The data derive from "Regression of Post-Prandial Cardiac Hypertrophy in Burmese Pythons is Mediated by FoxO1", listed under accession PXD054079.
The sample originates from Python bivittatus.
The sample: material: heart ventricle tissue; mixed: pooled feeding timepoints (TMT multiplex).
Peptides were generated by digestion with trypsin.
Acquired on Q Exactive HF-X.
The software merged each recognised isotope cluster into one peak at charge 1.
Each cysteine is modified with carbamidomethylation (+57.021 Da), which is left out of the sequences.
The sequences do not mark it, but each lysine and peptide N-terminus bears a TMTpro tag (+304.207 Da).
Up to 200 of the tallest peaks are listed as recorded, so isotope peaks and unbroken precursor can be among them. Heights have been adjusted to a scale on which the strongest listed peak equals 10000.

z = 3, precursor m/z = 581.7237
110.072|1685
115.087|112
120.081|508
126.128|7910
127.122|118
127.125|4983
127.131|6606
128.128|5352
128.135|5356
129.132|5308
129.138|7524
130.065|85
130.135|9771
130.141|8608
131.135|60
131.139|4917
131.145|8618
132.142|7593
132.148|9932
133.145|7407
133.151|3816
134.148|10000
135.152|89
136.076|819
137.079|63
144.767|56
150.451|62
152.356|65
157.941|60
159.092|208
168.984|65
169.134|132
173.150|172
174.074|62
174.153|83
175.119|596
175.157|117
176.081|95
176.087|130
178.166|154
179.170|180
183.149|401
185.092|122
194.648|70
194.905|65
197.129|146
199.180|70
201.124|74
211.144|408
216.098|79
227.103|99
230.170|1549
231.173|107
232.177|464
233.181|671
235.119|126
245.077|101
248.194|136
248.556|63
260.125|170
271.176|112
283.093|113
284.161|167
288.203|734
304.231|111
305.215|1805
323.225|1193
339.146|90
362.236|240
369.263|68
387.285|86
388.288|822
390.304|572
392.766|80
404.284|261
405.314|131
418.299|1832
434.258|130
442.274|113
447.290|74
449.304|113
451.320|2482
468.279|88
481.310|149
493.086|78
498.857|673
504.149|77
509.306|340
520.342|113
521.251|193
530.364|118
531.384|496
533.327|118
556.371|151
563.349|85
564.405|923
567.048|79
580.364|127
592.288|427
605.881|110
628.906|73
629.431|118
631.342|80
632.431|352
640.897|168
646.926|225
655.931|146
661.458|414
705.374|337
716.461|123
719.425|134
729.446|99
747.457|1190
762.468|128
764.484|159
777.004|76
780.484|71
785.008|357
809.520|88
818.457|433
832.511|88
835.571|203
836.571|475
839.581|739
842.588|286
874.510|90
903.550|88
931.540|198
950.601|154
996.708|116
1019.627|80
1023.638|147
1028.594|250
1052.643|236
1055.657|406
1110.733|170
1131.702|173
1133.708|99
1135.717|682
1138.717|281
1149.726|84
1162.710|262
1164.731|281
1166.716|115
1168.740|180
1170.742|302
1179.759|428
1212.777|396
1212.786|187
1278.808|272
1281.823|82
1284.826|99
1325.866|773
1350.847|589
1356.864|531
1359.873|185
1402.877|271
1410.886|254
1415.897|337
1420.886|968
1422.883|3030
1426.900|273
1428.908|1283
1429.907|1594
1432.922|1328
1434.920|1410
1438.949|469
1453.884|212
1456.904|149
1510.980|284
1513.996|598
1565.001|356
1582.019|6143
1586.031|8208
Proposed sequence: LLTDKLK
ID confidence: 50%
Close rivals: ILTDKLK, probability 50%
I/L variants: identical fragment masses.
Marked peaks (best match): 126.128 [reporter ion]; 127.122 [reporter ion]; 127.125 [reporter ion]; 127.131 [reporter ion]; 128.128 [reporter ion]; 128.135 [reporter ion]; 129.132 [reporter ion]; 129.138 [reporter ion]; 130.135 [reporter ion]; 130.141 [reporter ion]; 131.135 [reporter ion]; 131.139 [reporter ion]; 131.145 [reporter ion]; 132.142 [reporter ion]; 132.148 [reporter ion]; 133.145 [reporter ion]; 133.151 [reporter ion]; 134.148 [reporter ion]; 135.152 [reporter ion]; 305.215 [whole tag]; 390.304 [a1]; 418.299 [b1]; 451.320 [y1]; 498.857 [y3^2+]; 531.384 [b2]; 556.371 [y4^2+]; 564.405 [y2]; 632.431 [b3]; 646.926 [b6^2+]; 729.446 [b4-H2O]; 747.457 [b4]; 996.708 [y3]; 1179.759 [b5]; 1212.777 [y5]; 1325.866 [y6]